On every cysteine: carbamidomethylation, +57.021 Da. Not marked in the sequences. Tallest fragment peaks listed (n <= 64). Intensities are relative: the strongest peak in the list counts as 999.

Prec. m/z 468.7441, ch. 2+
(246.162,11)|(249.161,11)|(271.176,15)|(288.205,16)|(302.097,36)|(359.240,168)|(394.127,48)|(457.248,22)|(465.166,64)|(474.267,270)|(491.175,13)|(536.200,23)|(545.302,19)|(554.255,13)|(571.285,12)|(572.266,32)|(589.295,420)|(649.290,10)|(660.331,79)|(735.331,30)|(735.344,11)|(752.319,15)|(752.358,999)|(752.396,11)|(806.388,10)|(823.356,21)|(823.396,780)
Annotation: 288.205: y2 +IR, 359.240: y3 +A, 474.267: y4 +D, 589.295: y5 +D, 752.358: y6 +Y, 823.396: y7 +A, 649.290: b6, 271.176: y2-NH3, 571.285: y5-H2O, 572.266: y5-NH3, 735.331: y6-NH3, 302.097: int. DDA, 394.127: int. YDD
ID: IAYDDAIR
Estimated probability: 99%
Precursor mass error: +2.6 ppm
Matched intensity: 90%
Taxon: Brucella abortus
Observed mass: 935.474 Da
Order not shown by the fragments: I7-R8

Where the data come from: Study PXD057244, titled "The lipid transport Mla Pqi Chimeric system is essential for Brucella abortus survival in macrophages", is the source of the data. The biological source of the sample is Brucella abortus. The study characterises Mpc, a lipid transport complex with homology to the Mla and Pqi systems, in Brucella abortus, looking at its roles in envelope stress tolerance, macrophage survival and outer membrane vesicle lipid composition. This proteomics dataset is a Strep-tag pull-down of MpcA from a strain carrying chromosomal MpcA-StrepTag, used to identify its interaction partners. Experimental condition: material: cell lysate; extract: Strep-tag affinity pull-down of MpcA (MagStrep XT beads). Proteins were proteolysed with trypsin. The peptides were measured on timsTOF Pro.